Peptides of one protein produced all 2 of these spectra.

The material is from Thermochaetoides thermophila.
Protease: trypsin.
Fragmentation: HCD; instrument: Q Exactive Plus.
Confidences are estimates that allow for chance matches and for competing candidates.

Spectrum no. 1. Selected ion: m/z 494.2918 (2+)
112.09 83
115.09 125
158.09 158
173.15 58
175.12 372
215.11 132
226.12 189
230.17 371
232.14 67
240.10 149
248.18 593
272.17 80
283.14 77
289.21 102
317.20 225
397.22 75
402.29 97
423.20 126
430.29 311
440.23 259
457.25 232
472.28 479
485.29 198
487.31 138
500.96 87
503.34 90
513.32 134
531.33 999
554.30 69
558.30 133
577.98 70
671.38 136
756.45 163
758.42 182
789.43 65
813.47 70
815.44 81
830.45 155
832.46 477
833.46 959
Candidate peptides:
* (+229.16)-SLTPQGR - almost certain, 99%
Peaks accounted for:
112.09 83 imm R-NH3
115.09 125 ?
158.09 158 y1-NH3+
173.15 58 ?
175.12 372 y1+
215.11 132 y2-NH3+
226.12 189 internal PQ
230.17 371 cleaved tag
232.14 67 y2+
240.10 149 ?
248.18 593 ?
272.17 80 ?
283.14 77 internal PQG
289.21 102 a1+
317.20 225 b1+
397.22 75 ?
402.29 97 a2+
423.20 126 ?
430.29 311 b2+
440.23 259 y4-NH3+
457.25 232 y4+
472.28 479 ?
485.29 198 precursor-H2O++
487.31 138 ?
500.96 87 ?
503.34 90 a3+
513.32 134 b3-H2O+
531.33 999 b3+
554.30 69 ?
558.30 133 y5+
577.98 70 ?
671.38 136 y6+
756.45 163 b5+
758.42 182 ?
789.43 65 ?
813.47 70 b6+
815.44 81 ?
830.45 155 ?
832.46 477 ?
833.46 959 ?

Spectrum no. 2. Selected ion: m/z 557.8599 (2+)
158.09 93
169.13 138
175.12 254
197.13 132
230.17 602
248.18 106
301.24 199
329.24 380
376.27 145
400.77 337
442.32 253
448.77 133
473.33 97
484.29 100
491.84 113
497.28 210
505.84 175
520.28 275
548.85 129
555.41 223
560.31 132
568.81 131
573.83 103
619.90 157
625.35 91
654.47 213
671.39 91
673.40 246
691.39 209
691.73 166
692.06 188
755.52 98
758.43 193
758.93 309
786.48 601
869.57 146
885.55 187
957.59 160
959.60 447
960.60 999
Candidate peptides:
* (+229.16)-VIIVTGGAR - almost certain, 99%
Peaks accounted for:
158.09 93 y1-NH3+
169.13 138 ?
175.12 254 y1+
197.13 132 ?
230.17 602 cleaved tag
248.18 106 ?
301.24 199 a1+
329.24 380 b1+
376.27 145 ?
400.77 337 ?
442.32 253 b2+
448.77 133 ?
473.33 97 ?
484.29 100 ?
491.84 113 ?
497.28 210 ?
505.84 175 ?
520.28 275 ?
548.85 129 precursor-H2O++
555.41 223 ?
560.31 132 y6+
568.81 131 ?
573.83 103 ?
619.90 157 ?
625.35 91 ?
654.47 213 b4+
671.39 91 ?
673.40 246 y7+
691.39 209 ?
691.73 166 ?
692.06 188 ?
755.52 98 b5+
758.43 193 ?
758.93 309 ?
786.48 601 y8+
869.57 146 b7+
885.55 187 ?
957.59 160 ?
959.60 447 ?
960.60 999 ?

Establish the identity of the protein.
Uncharacterized protein (CTHT_0044120, G0S908, Chaetomium thermophilum).

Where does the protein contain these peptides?
VIIVTGGAR (87-95), SLTPQGR (292-298).

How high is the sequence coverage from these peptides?
Coverage by residue: 16 of 334 (5%).